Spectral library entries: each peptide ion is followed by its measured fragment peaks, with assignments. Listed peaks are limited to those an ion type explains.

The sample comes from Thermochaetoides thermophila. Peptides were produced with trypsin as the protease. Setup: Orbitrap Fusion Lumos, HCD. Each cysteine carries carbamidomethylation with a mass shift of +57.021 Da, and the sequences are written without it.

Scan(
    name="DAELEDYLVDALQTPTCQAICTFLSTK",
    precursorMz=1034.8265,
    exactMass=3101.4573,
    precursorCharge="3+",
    data=[(187.0708, 552, "b2"), (316.1143, 728, "b3"), (335.1926, 430, "y3"), (358.1592, 211, "internal-LED"), (429.1969, 332, "b4"), (487.1992, 242, "internal-ELED"), (673.2626, 288, "b6"), (696.3893, 317, "y6"), (763.8729, 392, "y13^2+"), (814.3929, 303, "y14^2+"), (836.3330, 352, "b7"), (856.4222, 601, "y7"), (949.4163, 337, "b8"), (969.5035, 500, "y8"), (1040.5500, 304, "y9"), (1526.7313, 1000, "y13")]
)
ID confidence: 0.99

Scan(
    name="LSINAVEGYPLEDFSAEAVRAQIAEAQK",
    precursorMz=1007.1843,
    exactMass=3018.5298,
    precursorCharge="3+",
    data=[(201.1231, 124, "b2"), (257.1606, 77, "y2-H2O"), (258.1444, 81, "y2-NH3"), (275.1710, 59, "y2"), (285.1554, 96, "internal-NAV"), (286.1393, 40, "internal-VEG"), (296.1964, 68, "b3-H2O"), (297.1559, 31, "internal-SIN-H2O"), (299.1712, 104, "internal-INA"), (315.1662, 108, "internal-SIN"), (340.1864, 108, "internal-PLE"), (346.2084, 170, "y3"), (386.2034, 170, "internal-SINA"), (398.2395, 38, "internal-INAV"), (411.2237, 32, "b4-NH3"), (414.1985, 29, "internal-NAVE"), (428.2500, 51, "b4"), (455.2131, 134, "internal-PLED"), (475.2508, 70, "y4"), (481.2765, 63, "b5-H2O"), (482.2600, 67, "b5-NH3"), (499.2872, 118, "b5"), (546.2881, 126, "y5"), (580.3402, 30, "b6-H2O"), (598.3544, 30, "b6"), (602.2821, 30, "internal-PLEDF"), (659.3721, 57, "y6"), (689.3136, 44, "internal-PLEDFS"), (809.9313, 99, "y15^2+"), (858.4708, 32, "y8"), (867.4449, 61, "y16^2+"), (867.9467, 72, "y16^2+ iso1"), (931.9634, 35, "y17^2+"), (932.4684, 51, "y17^2+ iso1"), (1014.5687, 49, "y9"), (1028.0205, 31, "y19-H2O^2+"), (1028.5245, 64, "y19-NH3^2+"), (1037.0330, 544, "y19^2+"), (1037.5347, 1000, "y19^2+ iso1"), (1113.6383, 36, "y10"), (1118.5642, 94, "y20^2+"), (1119.0667, 144, "y20^2+ iso1"), (1147.0760, 207, "y21^2+"), (1147.5767, 391, "y21^2+ iso1"), (1184.6729, 83, "y11"), (1202.5872, 47, "y22-H2O^2+"), (1203.0919, 173, "y22-NH3^2+"), (1211.5969, 166, "y22^2+"), (1212.0981, 445, "y22^2+ iso1"), (1261.1310, 107, "y23^2+"), (1261.6328, 234, "y23^2+ iso1"), (1296.6581, 30, "y24^2+"), (1313.7224, 48, "y12"), (1314.7211, 51, "y12 iso1"), (1384.7533, 63, "y13"), (1471.7860, 81, "y14"), (1472.7834, 91, "y14 iso1"), (1618.8534, 95, "y15"), (1619.8584, 105, "y15 iso1"), (1733.8848, 69, "y16"), (1734.8817, 84, "y16 iso1"), (1862.9254, 39, "y17")]
)
ID confidence: 0.99

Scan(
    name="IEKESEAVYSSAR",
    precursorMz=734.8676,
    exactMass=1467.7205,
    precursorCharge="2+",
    data=[(215.1387, 161, "a2"), (240.1339, 230, "internal-EK-H2O"), (243.1338, 118, "b2"), (258.1447, 64, "internal-EK"), (333.1871, 56, "y3"), (371.2287, 50, "b3"), (420.2199, 132, "y4"), (482.2590, 55, "b4-H2O"), (500.2721, 160, "b4"), (583.2830, 326, "y5"), (587.3053, 52, "b5"), (613.8038, 513, "y11^2+"), (669.3194, 61, "y12-H2O^2+"), (678.3239, 88, "y12^2+"), (682.3513, 179, "y6"), (716.3463, 37, "b6"), (753.3884, 381, "y7"), (882.4323, 201, "y8"), (951.4557, 35, "y9-H2O"), (969.4627, 1000, "y9"), (1080.4916, 109, "y10-H2O"), (1098.5044, 852, "y10"), (1226.5990, 319, "y11"), (1355.6324, 48, "y12")]
)
ID confidence: 0.99